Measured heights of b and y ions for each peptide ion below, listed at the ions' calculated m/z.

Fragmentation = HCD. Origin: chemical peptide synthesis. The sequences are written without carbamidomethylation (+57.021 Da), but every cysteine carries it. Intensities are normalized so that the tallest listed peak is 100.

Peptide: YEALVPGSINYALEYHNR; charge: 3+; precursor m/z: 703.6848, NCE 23
293.113[12.00] <b2>
364.150[11.00] <b3>
477.234[10.00] <b4>
576.303[9.00] <b5>
589.284[1.00] <y4>
718.849[1.00] <y12++>
767.376[100.00] <y13++>
816.910[18.01] <y14++>
817.409[15.00] <b8>
873.452[5.00] <y15++>
902.448[1.00] <y7>
908.971[15.00] <y16++>

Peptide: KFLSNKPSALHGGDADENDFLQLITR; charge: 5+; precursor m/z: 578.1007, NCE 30
175.119[11.00] <y1>
251.671[2.00] <y4++>
276.167[17.00] <y2>
315.700[1.00] <y5++>
372.242[5.00] <y6++>
389.251[47.00] <y3>
484.925[6.00] <b14+++>
502.335[64.01] <y4>
508.604[5.00] <b15+++>
546.946[35.01] <b16+++>
560.311[1.00] <y9++>
589.960[18.01] <b17+++>
627.974[15.00] <b18+++>
630.393[100.00] <y5>
666.317[66.02] <b19+++>
715.340[1.00] <b20+++>
718.425[6.00] <b6>
726.883[6.00] <b14++>
743.477[40.99] <y6>
762.402[8.00] <b15++>
819.915[28.00] <b16++>
884.437[31.01] <b17++>
890.546[7.00] <y7>
941.458[6.00] <b18++>
998.972[54.98] <b19++>
1072.506[9.00] <b20++>

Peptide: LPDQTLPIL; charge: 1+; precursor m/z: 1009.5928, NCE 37
211.144[100.00] <b2>
245.186[14.00] <y2>
326.171[48.00] <b3>
342.239[36.01] <y3>
454.230[39.99] <b4>
455.323[4.00] <y4>
555.277[62.01] <b5>
668.361[6.00] <b6>

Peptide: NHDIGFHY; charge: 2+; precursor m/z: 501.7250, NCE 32
182.081[100.00] <y1>
252.109[39.99] <b2>
319.140[52.98] <y2>
367.136[24.00] <b3>
411.188[8.00] <b7++>
444.704[27.00] <y7++>
466.208[4.00] <y3>
480.220[10.00] <b4>
523.230[15.00] <y4>
537.242[22.00] <b5>
636.314[16.00] <y5>
684.310[39.99] <b6>
751.341[35.01] <y6>
888.400[5.00] <y7>

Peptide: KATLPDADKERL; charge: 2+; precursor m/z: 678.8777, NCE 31
200.139[8.95] <b2>
288.203[2.98] <y2>
301.187[5.97] <b3>
414.271[23.88] <b4>
472.246[17.91] <y8++>
528.788[4.48] <y9++>
545.341[13.43] <y4>
579.312[8.95] <y10++>
613.330[5.97] <b11++>
614.830[5.97] <y11++>
626.351[4.48] <b6>
660.367[2.98] <y5>
731.405[14.93] <y6>
812.415[5.97] <b8>
846.432[5.97] <y7>
943.484[100.00] <y8>
1056.568[10.45] <y9>
1157.616[14.93] <y10>
1228.653[7.46] <y11>

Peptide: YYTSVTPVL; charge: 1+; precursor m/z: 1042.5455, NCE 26
231.170[5.00] <y2>
327.134[15.00] <b2>
328.223[85.99] <y3>
428.182[27.00] <b3>
429.271[100.00] <y4>
515.214[6.00] <b4>
614.282[18.01] <b5>
715.330[68.02] <b6>
716.419[6.00] <y7>
812.383[9.00] <b7>
911.451[13.00] <b8>

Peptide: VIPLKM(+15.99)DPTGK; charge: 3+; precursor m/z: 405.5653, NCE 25
204.134[3.00] <y2>
213.160[13.00] <b2>
396.700[4.00] <y7++>
402.235[21.00] <y4>
453.242[5.00] <y8++>
501.768[100.00] <y9++>
558.310[1.00] <y10++>
664.297[2.00] <y6>
792.392[5.00] <y7>
905.476[2.00] <y8>

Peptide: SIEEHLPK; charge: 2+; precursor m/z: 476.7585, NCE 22
147.113[3.00] <y1>
201.123[39.99] <b2>
244.166[26.00] <y2>
330.166[5.00] <b3>
357.250[8.00] <y3>
376.701[17.00] <y6++>
433.243[11.00] <y7++>
459.209[2.00] <b4>
494.309[7.00] <y4>
596.267[8.00] <b5>
623.351[14.00] <y5>
709.352[22.00] <b6>
752.394[100.00] <y6>
806.404[2.00] <b7>

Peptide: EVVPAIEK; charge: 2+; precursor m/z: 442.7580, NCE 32
147.113[5.00] <y1>
229.118[17.00] <b2>
276.155[15.00] <y2>
279.168[38.99] <y5++>
328.703[3.00] <y6++>
389.239[15.00] <y3>
460.277[17.00] <y4>
557.329[100.00] <y5>
656.398[21.00] <y6>

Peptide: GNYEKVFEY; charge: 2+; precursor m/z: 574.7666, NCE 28
172.072[37.01] <b2>
182.081[100.00] <y1>
311.124[8.00] <y2>
335.135[11.00] <b3>
458.192[6.00] <y3>
464.178[9.00] <b4>
489.234[7.00] <y7++>
592.273[4.00] <b5>
685.356[22.00] <y5>
691.341[26.00] <b6>
814.398[31.01] <y6>
838.409[24.00] <b7>
967.452[34.01] <b8>
977.461[32.01] <y7>

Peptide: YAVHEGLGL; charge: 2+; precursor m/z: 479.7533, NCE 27
132.102[64.99] <y1>
189.123[100.00] <y2>
235.108[24.00] <b2>
302.207[3.00] <y3>
329.153[3.00] <b6++>
334.176[1.00] <b3>
385.695[2.00] <b7++>
414.206[7.00] <b8++>
471.235[15.00] <b4>
488.271[5.00] <y5>
600.278[14.00] <b5>
625.330[14.00] <y6>
657.299[36.01] <b6>
724.399[48.00] <y7>
770.383[77.00] <b7>
795.436[38.99] <y8>
827.405[77.98] <b8>

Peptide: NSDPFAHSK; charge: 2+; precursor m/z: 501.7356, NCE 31
147.113[2.00] <y1>
202.082[35.01] <b2>
234.145[8.00] <y2>
317.109[11.00] <b3>
343.685[36.01] <y6++>
371.204[13.00] <y3>
401.198[3.00] <y7++>
442.241[12.00] <y4>
444.714[4.00] <y8++>
589.309[11.00] <y5>
686.362[100.00] <y6>
801.389[24.00] <y7>
888.421[9.00] <y8>

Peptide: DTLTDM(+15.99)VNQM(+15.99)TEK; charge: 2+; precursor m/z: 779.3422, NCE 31
147.113[30.00] <y1>
217.082[68.02] <b2>
276.155[10.00] <y2>
330.166[35.01] <b3>
377.203[27.00] <y3>
431.214[25.00] <b4>
524.238[30.00] <y4>
546.241[9.00] <b5>
614.763[14.00] <y10++>
652.297[21.00] <y5>
693.276[12.00] <b6>
766.340[100.00] <y6>
792.344[8.00] <b7>
865.408[40.99] <y7>
1012.444[28.00] <y8>
1127.471[48.00] <y9>
1228.518[52.98] <y10>